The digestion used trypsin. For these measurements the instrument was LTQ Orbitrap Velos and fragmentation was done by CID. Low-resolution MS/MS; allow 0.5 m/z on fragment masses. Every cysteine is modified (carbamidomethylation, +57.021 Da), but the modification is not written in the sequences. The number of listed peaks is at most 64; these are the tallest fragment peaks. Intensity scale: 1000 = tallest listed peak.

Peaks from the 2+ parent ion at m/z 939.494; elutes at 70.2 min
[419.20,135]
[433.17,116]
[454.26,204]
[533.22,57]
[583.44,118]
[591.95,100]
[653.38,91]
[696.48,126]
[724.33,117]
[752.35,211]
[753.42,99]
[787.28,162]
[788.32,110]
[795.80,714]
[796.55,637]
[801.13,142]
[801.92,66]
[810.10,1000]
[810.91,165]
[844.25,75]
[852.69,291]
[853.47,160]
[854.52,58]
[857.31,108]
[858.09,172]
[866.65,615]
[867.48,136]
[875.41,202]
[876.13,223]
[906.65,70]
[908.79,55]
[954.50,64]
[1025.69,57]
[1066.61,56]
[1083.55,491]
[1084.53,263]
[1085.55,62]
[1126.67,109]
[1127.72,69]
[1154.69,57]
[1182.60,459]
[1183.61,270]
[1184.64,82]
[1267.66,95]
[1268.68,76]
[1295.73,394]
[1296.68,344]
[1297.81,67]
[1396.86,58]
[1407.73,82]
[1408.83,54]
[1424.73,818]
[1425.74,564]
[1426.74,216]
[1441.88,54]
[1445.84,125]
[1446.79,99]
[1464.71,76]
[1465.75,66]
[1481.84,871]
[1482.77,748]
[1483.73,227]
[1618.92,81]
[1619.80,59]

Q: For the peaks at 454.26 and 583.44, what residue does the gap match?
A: The two peaks differ by 129.18; this matches glutamate (E), residue mass 129.04.

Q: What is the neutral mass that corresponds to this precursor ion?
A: 1876.973 Da. Working: subtract the proton mass 1.00728 from the m/z, then multiply by 2.

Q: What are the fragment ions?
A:
433.17	b3
454.26	y4
583.44	y5
591.95	b10²⁺
653.38	b5
696.48	y6
724.33	a6
752.35	b6
753.42	b6+i
810.10	b14²⁺
852.69	y15-H2O²⁺
853.47	b7
854.52	b7+i
866.65	b15²⁺
906.65	y8-H2O
954.50	b8
1025.69	y9
1066.61	b9-NH3
1083.55	b9
1084.53	b9+i
1126.67	y10
1127.72	y10+i
1154.69	a10
1182.60	b10
1183.61	b10+i
1267.66	a11
1295.73	b11
1296.68	b11+i
1396.86	a12
1407.73	b12-NH3
1408.83	b12-NH3+i
1424.73	b12
1425.74	b12+i
1445.84	y13
1446.79	y13+i
1464.71	b13-NH3
1465.75	b13-NH3+i
1481.84	b13
1482.77	b13+i
1618.92	b14
1619.80	b14+i

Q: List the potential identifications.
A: RFEGYVTTEVLEGHLK
Match confidence: high, 99%
Next best: none found

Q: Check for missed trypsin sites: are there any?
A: The enzyme failed to cut after R1, giving a count of 1.

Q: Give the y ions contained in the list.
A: y4, y5, y6, y9, y10 and y13.